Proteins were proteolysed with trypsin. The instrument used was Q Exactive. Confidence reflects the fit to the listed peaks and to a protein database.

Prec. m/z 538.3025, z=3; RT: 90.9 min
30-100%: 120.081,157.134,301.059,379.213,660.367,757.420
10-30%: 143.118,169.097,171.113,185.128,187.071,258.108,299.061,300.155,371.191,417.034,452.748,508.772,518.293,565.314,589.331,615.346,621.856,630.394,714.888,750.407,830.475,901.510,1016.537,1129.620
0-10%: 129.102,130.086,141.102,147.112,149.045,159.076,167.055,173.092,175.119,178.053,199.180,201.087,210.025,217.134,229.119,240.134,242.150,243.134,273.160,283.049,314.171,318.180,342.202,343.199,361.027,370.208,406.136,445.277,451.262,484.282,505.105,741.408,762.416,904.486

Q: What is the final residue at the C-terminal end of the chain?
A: K = lysine.

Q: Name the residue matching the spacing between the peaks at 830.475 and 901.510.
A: Between the peaks lies a gap of 71.035, matching alanine (A), for which the residue mass is 71.037.

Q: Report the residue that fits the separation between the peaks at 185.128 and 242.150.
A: Gap: 57.022 | Match: glycine (G) | Residue mass: 57.021

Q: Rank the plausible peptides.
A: LAGELLDAAEGKGAAVK
Probability correct: 99%
Other contenders: nothing close

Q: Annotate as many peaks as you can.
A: 129.102 [y1-H2O]; 130.086 [y1-NH3]; 147.112 [y1]; 157.134 [a2]; 185.128 [b2]; 242.150 [b3]; 258.108 [int(AGE)]; 300.155 [int(GEL)]; 342.202 [int(LLD)]; 343.199 [a4]; 371.191 [b4]; 445.277 [y5]; 451.262 [y10^2+]; 508.772 [y11^2+]; 565.314 [y12^2+]; 621.856 [y13^2+]; 630.394 [y7]; 714.888 [y15^2+]; 741.408 [y16-H2O^2+]; 750.407 [y16^2+]; 830.475 [y9]; 901.510 [y10]; 1016.537 [y11]; 1129.620 [y12]